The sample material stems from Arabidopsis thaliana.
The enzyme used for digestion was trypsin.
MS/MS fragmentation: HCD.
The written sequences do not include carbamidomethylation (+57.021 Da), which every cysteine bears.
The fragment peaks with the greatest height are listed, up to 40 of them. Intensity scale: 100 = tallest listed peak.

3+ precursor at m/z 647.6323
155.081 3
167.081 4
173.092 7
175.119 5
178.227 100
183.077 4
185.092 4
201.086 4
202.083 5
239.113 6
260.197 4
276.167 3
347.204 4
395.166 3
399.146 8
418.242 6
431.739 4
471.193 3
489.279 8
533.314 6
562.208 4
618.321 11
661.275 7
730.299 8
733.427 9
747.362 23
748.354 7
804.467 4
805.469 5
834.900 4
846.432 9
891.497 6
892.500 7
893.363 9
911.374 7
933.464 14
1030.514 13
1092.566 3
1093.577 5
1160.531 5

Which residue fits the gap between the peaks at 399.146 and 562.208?
That is a gap of 163.062, so it matches tyrosine (Y) (residue mass 163.063).

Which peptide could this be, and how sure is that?
1. THCYVSYPSVEEAAATR - 0.99

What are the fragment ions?
155.08 (internal AT-18), 167.08 (internal PS-18), 173.09 (internal AT), 175.12 (y1), 185.09 (internal PS), 239.11 (b2), 276.17 (y2), 347.20 (y3), 399.15 (b3), 418.24 (y4), 489.28 (y5), 562.21 (b4), 618.32 (y6), 661.28 (b5), 730.30 (b6-18), 747.36 (y7), 846.43 (y8), 893.36 (b7-18), 911.37 (b7), 933.46 (y9), 1030.51 (y10)
Probably mixed in: EASNSASLCILK [z=2] - 201.09 (b2), 260.20 (y2), 533.31 (y4), 733.43 (y6), 804.47 (y7), 891.50 (y8), 1092.57 (y10)